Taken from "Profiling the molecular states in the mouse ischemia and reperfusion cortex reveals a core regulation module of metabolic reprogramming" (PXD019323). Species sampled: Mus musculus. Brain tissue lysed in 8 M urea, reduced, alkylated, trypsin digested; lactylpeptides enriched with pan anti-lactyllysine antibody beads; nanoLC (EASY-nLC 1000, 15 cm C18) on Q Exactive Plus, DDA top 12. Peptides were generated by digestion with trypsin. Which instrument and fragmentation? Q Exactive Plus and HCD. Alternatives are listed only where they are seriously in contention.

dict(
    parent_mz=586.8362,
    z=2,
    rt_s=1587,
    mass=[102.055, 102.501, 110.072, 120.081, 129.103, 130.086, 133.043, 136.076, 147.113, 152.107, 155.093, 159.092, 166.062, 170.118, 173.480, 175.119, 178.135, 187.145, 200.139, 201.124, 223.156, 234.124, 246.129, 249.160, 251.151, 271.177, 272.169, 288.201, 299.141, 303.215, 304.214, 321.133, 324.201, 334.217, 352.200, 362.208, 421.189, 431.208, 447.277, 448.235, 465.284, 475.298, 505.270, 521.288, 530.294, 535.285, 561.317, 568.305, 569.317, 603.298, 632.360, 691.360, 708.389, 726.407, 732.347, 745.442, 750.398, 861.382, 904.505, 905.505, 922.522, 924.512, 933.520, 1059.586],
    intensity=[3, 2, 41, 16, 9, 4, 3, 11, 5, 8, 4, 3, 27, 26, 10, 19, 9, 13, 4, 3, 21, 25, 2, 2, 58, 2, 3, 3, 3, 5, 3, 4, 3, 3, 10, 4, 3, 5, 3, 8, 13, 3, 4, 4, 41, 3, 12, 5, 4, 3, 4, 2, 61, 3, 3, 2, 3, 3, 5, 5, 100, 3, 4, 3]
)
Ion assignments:
y1 +R 175.119
y2 +L 288.201
y3 +C(+57.02) 448.235
y4 +L 561.317
y5 +F 708.389
y6 +K(+86.04) 922.522
y7 +H 1059.586
y7^2 530.294
b2 +LH 251.151
b3 +K(+86.04) 465.284
y2-17 271.177
y3-17 431.208
y5-17 691.360
b3-18 447.277
a2 223.156
int. HK(+86.04) 352.200
int. K(+86.04)F 362.208
int. FLC(+57.02) 421.189
immonium H 110.072
immonium F 120.081
immonium C(cam) 133.043
Peptide call: LHK(+86.04)FLC(+57.02)LR
Conf.: 90%
Modified residues: hydroxyisobutyrylation on K3 and carbamidomethylation on C6; Elemental formula: C54H89N15O12S; Calculated monoisotopic mass: 1171.6536 Da; Error: +3.6 ppm; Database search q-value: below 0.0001; From protein: Oxidation resistance protein 1 (Oxr1, Q4KMM3); Residues the ladder does not order: none